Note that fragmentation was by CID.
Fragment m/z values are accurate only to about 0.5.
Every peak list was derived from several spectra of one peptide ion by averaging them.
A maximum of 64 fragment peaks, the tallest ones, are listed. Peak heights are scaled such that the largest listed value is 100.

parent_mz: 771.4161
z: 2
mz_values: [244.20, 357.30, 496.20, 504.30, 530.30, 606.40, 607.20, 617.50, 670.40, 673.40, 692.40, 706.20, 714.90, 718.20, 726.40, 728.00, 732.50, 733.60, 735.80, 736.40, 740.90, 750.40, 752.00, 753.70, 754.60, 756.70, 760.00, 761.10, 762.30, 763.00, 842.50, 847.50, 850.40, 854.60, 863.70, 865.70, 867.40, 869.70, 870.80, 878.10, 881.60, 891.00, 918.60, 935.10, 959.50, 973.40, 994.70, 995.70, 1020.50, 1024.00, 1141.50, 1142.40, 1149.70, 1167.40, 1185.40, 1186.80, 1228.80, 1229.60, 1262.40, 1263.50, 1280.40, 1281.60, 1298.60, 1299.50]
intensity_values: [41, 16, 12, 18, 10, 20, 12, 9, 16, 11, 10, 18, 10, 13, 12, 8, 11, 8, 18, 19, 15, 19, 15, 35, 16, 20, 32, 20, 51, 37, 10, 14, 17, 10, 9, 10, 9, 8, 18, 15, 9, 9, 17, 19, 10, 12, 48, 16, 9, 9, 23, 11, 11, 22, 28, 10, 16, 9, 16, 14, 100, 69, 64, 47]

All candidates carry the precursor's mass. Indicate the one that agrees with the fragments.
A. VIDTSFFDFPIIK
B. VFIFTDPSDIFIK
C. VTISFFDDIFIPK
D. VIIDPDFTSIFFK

VTISFFDDIFIPK, listed as C. Compare the matched b and y ions: 2 for A, 0 for B, 11 for C and 0 for D.

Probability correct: 99%
Annotation: {"1298.60": "b11+", "762.30": "precursor-H2O++", "994.70": "y8+", "1299.50": "b11+ M+1", "244.20": "y2+", "1185.40": "b10+", "1141.50": "y9+", "1167.40": "b10-H2O+", "504.30": "y4+", "995.70": "y8+ M+1", "1228.80": "y10+", "357.30": "y3+", "847.50": "y7+", "1142.40": "y9+ M+1", "732.50": "y6+", "530.30": "b5-H2O+", "1020.50": "b9-H2O+", "617.50": "y5+"}